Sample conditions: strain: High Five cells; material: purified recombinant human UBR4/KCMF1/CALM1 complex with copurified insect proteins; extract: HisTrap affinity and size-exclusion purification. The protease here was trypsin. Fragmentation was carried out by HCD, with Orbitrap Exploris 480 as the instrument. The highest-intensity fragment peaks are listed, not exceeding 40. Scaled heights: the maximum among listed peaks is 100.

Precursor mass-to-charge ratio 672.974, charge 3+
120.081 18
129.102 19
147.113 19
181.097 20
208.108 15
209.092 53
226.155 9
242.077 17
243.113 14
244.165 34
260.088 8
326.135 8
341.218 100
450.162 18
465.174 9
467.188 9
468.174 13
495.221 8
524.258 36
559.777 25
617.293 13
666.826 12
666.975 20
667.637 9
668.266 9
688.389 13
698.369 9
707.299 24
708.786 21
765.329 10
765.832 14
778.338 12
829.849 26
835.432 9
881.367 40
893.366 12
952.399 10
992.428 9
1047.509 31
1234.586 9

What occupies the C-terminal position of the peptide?
Lysine [K].

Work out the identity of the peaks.
147.113: y1
244.165: y2
341.218: y3
698.369: y6
835.432: y7
1047.509: y9
524.258: y9^2
559.777: y10^2
617.293: y11^2
666.826: y12^2
129.102: y1-H2O
226.155: y2-H2O
208.108: b2-H2O
209.092: b2-NH3
467.188: b5-H2O
468.174: b5-NH3
881.367: b9-H2O
952.399: b10-H2O
708.786: b14-H2O^2
765.329: b15-H2O^2
829.849: b16-H2O^2
666.975: prec-H2O^3
242.077: int GSD-H2O
260.088: int GSD
465.174: int PDHD
495.221: int HDLE
707.299: int PDHDLE
765.832: b15-H2O^2 isotope

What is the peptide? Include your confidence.
QPGSDAEVDAPDHDLEPPK, probability 0.99

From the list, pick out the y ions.
y1, y2, y3, y6, y7, y9, y10, y11 and y12.

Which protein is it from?
HECT-type E3 ubiquitin transferase (LOC113492745, A0A7E5VD20), residues 1256 to 1274.

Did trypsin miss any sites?
No, none.

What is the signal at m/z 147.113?
Peak at m/z 147.113, assigned y1: the last residue (K), charge 1+.